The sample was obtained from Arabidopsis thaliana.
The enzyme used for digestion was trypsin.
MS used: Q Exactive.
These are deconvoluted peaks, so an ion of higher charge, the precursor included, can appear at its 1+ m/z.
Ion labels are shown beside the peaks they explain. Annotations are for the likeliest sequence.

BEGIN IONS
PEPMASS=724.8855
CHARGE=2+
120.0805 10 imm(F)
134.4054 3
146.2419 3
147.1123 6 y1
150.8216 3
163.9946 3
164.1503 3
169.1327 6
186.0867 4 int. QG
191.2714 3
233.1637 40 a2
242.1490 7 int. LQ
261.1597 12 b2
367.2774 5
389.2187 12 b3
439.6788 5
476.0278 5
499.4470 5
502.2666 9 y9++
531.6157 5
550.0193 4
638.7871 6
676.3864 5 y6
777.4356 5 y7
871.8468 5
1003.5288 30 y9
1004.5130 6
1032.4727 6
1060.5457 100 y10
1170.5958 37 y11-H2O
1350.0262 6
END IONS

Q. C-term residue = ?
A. Lysine, i.e. K.

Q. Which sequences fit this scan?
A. FLQGPETDLTTVK
Conf.: very strong

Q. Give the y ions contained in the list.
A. y1, y6, y7, y9 and y10.

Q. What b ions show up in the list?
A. b2 and b3.

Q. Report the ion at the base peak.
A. At m/z 1060.5457: y10, corresponding to the last 10 residues (GPETDLTTVK), charge 1+.